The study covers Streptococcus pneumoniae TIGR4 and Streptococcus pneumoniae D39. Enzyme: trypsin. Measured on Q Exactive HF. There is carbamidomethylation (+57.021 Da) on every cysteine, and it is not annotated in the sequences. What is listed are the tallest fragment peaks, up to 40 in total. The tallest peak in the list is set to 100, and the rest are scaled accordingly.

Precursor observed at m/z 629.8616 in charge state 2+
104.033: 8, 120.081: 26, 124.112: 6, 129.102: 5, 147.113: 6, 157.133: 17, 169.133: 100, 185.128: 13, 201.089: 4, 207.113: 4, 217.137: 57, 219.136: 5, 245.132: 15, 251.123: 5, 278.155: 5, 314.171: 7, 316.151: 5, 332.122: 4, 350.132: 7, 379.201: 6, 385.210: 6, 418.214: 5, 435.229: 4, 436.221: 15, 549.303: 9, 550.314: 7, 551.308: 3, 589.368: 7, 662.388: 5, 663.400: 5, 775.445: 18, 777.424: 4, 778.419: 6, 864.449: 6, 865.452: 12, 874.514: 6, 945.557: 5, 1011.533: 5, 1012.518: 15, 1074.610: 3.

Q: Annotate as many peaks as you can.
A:
y5	589.368
y6	775.445
y7	874.514
y8	945.557
y9	1074.610
b2	185.128
b3	314.171
b4	385.210
a2	157.133

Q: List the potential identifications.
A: ALEAVWTLISR
Assignment confidence: very strong
Probable second peptide in the scan: LMFSDILGTMK [z=2] - y1 147.113, b2 245.132, y2 278.155, y3 379.201, y4 436.221, y5 549.303, y6 662.388, y7 777.424, y8 864.449